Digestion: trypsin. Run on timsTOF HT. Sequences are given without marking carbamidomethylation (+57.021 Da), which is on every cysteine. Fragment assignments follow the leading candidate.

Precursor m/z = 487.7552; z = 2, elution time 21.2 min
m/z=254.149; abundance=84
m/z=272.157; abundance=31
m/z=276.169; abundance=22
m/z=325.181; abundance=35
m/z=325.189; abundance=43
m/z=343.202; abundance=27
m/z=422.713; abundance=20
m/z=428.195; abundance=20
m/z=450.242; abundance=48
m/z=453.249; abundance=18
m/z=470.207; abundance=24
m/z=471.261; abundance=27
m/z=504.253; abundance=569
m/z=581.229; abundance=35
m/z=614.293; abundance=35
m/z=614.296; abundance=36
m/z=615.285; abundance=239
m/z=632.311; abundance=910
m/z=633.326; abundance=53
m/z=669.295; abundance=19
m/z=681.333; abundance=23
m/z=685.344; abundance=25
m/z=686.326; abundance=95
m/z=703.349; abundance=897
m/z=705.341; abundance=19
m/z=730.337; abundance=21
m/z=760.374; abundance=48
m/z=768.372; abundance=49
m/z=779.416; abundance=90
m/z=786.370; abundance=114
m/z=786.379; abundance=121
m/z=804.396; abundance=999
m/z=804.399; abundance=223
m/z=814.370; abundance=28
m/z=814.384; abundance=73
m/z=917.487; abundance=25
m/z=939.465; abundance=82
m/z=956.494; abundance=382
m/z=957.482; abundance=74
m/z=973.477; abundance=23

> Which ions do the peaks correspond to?
* 276.169 = y2 +TR
* 504.253 = y4 +NN
* 632.311 = y5 +Q
* 703.349 = y6 +A
* 804.396 = y7 +T
* 917.487 = y8 +L
* 272.157 = b3 +GLT
* 343.202 = b4 +A
* 471.261 = b5 +Q
* 614.296 = y5-18
* 615.285 = y5-17
* 685.344 = y6-18
* 686.326 = y6-17
* 786.379 = y7-18
* 450.242 = y8-18^2
* 254.149 = b3-18
* 325.189 = b4-18
* 453.249 = b5-18
* 681.333 = b7-18

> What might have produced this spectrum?
GLTAQNNTR
Reliability: high, 99%
Also possible: n/a